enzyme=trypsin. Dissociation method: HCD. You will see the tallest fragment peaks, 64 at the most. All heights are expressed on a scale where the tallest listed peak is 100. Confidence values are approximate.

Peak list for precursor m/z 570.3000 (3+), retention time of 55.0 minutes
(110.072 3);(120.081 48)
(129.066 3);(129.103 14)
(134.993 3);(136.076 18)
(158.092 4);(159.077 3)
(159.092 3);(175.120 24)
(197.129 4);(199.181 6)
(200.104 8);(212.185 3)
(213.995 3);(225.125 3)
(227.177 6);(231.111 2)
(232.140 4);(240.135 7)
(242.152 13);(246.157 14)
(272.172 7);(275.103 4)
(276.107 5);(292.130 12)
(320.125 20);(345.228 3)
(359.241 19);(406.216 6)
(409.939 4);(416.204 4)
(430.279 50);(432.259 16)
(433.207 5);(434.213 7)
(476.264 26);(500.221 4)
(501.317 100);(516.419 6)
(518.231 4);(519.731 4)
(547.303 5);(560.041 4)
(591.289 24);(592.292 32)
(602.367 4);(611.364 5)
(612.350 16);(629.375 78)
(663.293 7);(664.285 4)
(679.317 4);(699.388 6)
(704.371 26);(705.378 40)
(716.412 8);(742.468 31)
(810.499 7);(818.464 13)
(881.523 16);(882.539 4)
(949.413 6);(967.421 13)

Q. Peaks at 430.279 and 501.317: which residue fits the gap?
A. The peaks are 71.038 apart, matching alanine (A) with residue mass 71.037.

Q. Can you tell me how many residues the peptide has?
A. Residue count: 15.

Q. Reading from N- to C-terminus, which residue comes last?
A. Arginine (R)

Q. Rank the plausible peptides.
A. {"EKMEYSAQLQAALAR": "90%"}

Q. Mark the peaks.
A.
501.32  y5
629.38  y6
430.28  y4
742.47  y7
175.12  y1
359.24  y3
136.08  Imm-Y
612.35  y6-NH3
246.16  y2
967.42  b8
242.15  int QL
200.10  int AQ
240.14  b2-H2O
949.41  b8-H2O
518.23  b4
158.09  y1-NH3
500.22  b4-H2O
159.08  int SA

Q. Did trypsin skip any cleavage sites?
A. Missed after K2; count 1.

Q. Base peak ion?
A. At m/z 501.317: y5, corresponding to the last 5 residues (AALAR), charge 1+.